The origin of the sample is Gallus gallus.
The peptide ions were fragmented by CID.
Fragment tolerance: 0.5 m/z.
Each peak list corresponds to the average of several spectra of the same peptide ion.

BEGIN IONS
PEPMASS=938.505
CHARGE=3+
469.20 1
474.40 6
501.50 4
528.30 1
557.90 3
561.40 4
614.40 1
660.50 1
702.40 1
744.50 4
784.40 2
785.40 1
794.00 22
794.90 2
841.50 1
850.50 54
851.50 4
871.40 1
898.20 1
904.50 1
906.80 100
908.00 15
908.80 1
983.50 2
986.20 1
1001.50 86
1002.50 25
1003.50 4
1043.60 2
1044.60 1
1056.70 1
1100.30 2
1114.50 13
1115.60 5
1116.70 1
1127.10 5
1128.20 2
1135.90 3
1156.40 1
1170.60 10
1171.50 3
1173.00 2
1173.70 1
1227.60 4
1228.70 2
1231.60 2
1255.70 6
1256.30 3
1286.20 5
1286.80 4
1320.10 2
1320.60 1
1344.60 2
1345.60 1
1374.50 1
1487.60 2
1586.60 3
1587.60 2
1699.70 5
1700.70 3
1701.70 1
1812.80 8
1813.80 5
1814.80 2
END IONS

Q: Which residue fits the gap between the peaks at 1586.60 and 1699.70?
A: A residue mass of 113.08, that of leucine or isoleucine (L/I), matches the observed gap of 113.10.

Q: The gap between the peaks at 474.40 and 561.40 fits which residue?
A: The residue matching the gap of 87.00 is serine (S), residue mass 87.03.

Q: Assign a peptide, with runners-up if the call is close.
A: ILELPFASGDLSMLVLLPDEVSGLER [99%]

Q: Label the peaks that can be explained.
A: y4 at 474.40 | y9^2+ at 501.50 | y10^2+ at 557.90 | y5 at 561.40 | b14^2+ at 744.50 | b7 at 784.40 | b7 13C at 785.40 | b15^2+ at 794.00 | b16^2+ at 850.50 | b17^2+ at 906.80 | y9 at 1001.50 | y9 13C at 1002.50 | y10 at 1114.50 | y10 13C at 1115.60 | b21^2+ at 1127.10 | b22^2+ at 1170.60 | y22^2+ at 1173.00 | y11 at 1227.60 | y11 13C at 1228.70 | b24^2+ at 1255.70 | b15 at 1586.60 | b15 13C at 1587.60 | b16 at 1699.70 | b16 13C at 1700.70 | b17 at 1812.80 | b17 13C at 1813.80

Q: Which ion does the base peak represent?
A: At m/z 906.80: b17^2+, corresponding to the first 17 residues (ILELPFASGDLSMLVLL), charge 2+.

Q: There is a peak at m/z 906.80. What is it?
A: m/z 906.80 is identified as b17^2+, representing the first 17 residues (ILELPFASGDLSMLVLL), charge 2+.